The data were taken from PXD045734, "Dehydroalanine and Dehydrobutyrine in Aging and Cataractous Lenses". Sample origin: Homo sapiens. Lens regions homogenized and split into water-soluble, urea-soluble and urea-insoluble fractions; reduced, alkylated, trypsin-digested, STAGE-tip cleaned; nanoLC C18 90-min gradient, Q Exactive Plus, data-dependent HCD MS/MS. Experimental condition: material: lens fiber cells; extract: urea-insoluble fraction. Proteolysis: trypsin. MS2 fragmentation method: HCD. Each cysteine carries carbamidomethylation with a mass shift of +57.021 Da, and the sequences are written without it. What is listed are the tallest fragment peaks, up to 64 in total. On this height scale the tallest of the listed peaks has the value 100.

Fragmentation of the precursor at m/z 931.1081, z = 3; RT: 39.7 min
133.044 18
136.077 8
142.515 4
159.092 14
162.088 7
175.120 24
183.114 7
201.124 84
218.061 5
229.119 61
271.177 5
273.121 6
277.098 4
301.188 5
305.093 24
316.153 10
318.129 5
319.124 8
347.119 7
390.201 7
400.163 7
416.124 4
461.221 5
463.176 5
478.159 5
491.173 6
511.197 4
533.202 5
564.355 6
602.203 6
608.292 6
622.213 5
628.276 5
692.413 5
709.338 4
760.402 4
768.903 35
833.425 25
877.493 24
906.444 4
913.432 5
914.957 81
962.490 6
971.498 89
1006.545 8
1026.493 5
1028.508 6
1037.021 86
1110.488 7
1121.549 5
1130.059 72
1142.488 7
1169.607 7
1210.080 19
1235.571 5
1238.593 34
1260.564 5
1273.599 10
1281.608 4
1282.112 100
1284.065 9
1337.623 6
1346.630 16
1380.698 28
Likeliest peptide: VESGCWMLYERPNYQ[Deamidated]GQQYLLR
How sure: very high
Next best: none
Formula: C124H183N33O37S2
Monoisotopic mass: 2790.2894 Da
Precursor error: +4.7 ppm
Intensity explained: 87%
Protein: Gamma-crystallin C (CRYGC, P07315)
Protein positions: 38-59
Species: Homo sapiens
Measured neutral mass: 2790.302 Da
Matched peaks:
175.120 y1
564.355 y4
692.413 y5
877.493 y7
1006.545 y8
1169.607 y9
1380.698 y11
768.903 y12++
833.425 y13++
914.957 y14++
971.498 y15++
1037.021 y16++
1130.059 y17++
1210.080 y18++
1238.593 y19++
1282.112 y20++
1346.630 y21++
229.119 b2
316.153 b3
533.202 b5
271.177 y2-NH3
906.444 y14-NH3++
962.490 y15-H2O++
1028.508 y16-NH3++
1121.549 y17-NH3++
1273.599 y20-NH3++
1337.623 y21-H2O++
201.124 a2
218.061 int GC
305.093 int SGC
318.129 int WM
319.124 int CW-CO
347.119 int CW
478.159 int CWM
491.173 int SGCW
133.044 immonium C(cam)
136.077 immonium Y
159.092 immonium W